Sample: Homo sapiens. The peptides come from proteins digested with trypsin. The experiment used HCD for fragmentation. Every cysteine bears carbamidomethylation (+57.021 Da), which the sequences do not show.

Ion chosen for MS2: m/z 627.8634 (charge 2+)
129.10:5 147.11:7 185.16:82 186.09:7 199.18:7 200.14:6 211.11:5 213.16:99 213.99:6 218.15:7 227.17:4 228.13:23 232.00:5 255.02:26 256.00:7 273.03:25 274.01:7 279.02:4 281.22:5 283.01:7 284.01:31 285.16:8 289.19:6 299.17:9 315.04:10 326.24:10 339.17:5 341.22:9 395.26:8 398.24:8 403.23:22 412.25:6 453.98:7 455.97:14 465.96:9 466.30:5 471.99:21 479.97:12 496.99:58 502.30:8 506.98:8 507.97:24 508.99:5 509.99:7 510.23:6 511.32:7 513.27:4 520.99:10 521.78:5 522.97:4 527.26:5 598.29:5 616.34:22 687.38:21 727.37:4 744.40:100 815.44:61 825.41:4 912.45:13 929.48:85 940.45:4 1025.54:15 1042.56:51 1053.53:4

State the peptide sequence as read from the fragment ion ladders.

The precursor at m/z 627.8634, charge 2+, has a neutral mass of 1253.712 Da.

Beginning at water plus a proton (19.018), read the y ions from the C-terminus:
y1 147.11: +128.09 = K
y2 218.15: +71.04 = A
y3 289.19: +71.04 = A
y4 403.23: +114.04 = N
y5 502.30: +99.07 = V
y6 616.34: +114.04 = N
y7 687.38: +71.04 = A
y8 744.40: +57.02 = G
y9 815.44: +71.04 = A
y10 929.48: +114.04 = N
y11 1042.56: +113.08 = L/I
End of the y ladder to MH+: 212.16 = a mass that would fit L/I + V

For the b series, read from the N-terminus and start from a proton (1.007):
b2 213.16: +212.15 = a mass that would fit L/I + V
b3 326.24: +113.08 = L/I
b5 511.32: +185.08 = a mass that would fit A + N, or G + Q

So far the sequence reads [gap 212.15]LNAGANVNAAK, with masses in place of the unread parts. Mass does not tell L from I, so L stands for either.

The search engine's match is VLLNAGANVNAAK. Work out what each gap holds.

The gap of 212.15 is VL, calculated 212.152.
The whole peptide comes to 1253.709 Da, against 1253.712 measured.

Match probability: 0.99
Peak annotations: {"y1-H2O": 129.10, "y1": 147.11, "a2": 185.16, "int(NA)": 186.09, "int(LL-CO)": 199.18, "y2-H2O": 200.14, "b2": 213.16, "y2": 218.15, "int(LL)": 227.17, "int(LN)": 228.13, "int(ANV)": 285.16, "y3": 289.19, "int(LNA)": 299.17, "b3": 326.24, "int(LLN)": 341.22, "y4": 403.23, "int(LLNA)": 412.25, "y5": 502.30, "b5": 511.32, "y11-NH3++": 513.27, "y11++": 521.78, "y6": 616.34, "y7": 687.38, "y8-NH3": 727.37, "y8": 744.40, "y9": 815.44, "y10-NH3": 912.45, "y10": 929.48, "y11-NH3": 1025.54, "y11": 1042.56}